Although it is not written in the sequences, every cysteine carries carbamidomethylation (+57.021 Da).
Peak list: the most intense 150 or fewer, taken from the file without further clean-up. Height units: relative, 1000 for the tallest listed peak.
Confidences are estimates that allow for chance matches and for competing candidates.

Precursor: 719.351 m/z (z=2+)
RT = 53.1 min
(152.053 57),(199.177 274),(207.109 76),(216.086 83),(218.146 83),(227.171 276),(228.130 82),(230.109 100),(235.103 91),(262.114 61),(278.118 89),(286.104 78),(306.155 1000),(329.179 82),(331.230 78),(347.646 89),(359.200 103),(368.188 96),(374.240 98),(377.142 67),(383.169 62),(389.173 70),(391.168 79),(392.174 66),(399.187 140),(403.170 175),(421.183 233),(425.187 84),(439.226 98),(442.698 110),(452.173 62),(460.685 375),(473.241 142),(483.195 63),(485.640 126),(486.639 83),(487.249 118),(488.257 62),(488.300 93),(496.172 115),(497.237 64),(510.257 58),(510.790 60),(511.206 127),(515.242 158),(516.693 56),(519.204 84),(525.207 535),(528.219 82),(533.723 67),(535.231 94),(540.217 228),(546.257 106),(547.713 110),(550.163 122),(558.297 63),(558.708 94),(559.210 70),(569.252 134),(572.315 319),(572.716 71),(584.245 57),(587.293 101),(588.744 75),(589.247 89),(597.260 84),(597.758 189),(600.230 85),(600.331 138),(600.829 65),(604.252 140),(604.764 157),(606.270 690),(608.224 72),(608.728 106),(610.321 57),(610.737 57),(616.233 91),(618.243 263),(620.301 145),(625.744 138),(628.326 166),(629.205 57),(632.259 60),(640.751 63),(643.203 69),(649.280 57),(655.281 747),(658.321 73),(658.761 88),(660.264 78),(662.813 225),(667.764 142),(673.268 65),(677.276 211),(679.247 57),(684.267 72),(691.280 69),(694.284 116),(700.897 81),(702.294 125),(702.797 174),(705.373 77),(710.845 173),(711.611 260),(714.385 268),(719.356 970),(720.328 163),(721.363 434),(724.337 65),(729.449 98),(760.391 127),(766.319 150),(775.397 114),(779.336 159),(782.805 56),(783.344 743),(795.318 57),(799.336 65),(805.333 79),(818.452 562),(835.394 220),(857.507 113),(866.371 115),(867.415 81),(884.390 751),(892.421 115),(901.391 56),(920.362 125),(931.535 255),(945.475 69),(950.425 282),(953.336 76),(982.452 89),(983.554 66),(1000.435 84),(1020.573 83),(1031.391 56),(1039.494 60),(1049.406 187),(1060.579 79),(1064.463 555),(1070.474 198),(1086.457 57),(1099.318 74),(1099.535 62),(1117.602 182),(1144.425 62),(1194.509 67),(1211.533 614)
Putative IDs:
* LLFNDNTECLAK - 0.99
Modified residues: only the fixed ones
Chemical formula: C62H100N16O21S
Calculated mass: 1436.6970 Da
Intensity explained: 24%
Bond coverage: 9 of 11
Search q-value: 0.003
Observed mass: 1436.687 Da
Specificity: one end was not made by the enzyme
Peak labels: 199.177 a2, 218.146 y2, 227.171 b2, 331.230 y3, 374.240 b3, 377.142 internal FND, 597.260 y10-H2O++, 597.758 y10-NH3++, 606.270 y10++, 620.301 y5, 662.813 y11++, 710.845 precursor-NH3++, 719.356 precursor++, 721.363 y6, 835.394 y7, 950.425 y8, 1064.463 y9, 1194.509 y10-NH3, 1211.533 y10

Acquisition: The digestion used trypsin. Instrument used: impact II.